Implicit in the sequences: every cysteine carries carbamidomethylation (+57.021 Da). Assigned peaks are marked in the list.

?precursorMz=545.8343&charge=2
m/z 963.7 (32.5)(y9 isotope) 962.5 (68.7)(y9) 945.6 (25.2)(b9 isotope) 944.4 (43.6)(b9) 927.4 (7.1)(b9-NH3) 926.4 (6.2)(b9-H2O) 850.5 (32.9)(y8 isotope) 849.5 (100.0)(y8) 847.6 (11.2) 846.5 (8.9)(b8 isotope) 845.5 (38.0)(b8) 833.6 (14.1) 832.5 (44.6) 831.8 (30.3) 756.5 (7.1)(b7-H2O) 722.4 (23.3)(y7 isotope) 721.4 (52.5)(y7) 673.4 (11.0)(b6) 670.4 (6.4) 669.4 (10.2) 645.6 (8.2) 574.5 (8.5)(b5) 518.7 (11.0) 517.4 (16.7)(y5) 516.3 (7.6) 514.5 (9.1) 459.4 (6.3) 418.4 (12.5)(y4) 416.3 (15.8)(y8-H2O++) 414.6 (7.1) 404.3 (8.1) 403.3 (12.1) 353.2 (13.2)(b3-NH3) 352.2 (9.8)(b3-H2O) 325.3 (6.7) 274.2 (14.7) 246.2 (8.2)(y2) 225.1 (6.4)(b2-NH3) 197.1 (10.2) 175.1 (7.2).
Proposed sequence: KIQGFVTAVK (firm)
Calculated mass: 1089.6546 Da
Mass error: -0.5 ppm
Matched intensity: 71%
Cleavages seen: 7 of 9
Source protein: Replication restart protein PriA (priA, P94461)
Protein positions: 45-54
Organism: Bacillus subtilis

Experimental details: Taxonomy: Bacillus subtilis subsp. subtilis str. 168. FLAG-tagged protein pulled down with anti-FLAG M2 beads from LB-grown cells, SDS-PAGE, in-gel trypsin digestion, C18 cleanup; Easy-nLC 1200, 50 cm C18 column, 60 min gradient, Q Exactive Plus, HCD, label-free. The sample: strain: 168; material: cells; medium: LB; extract: anti-FLAG affinity pull-down, in-gel tryptic digest. The protein sample was treated with trypsin for digestion. The instrument in this experiment was Q Exactive Plus. Fragment masses are of low resolution, good to about 0.5 m/z.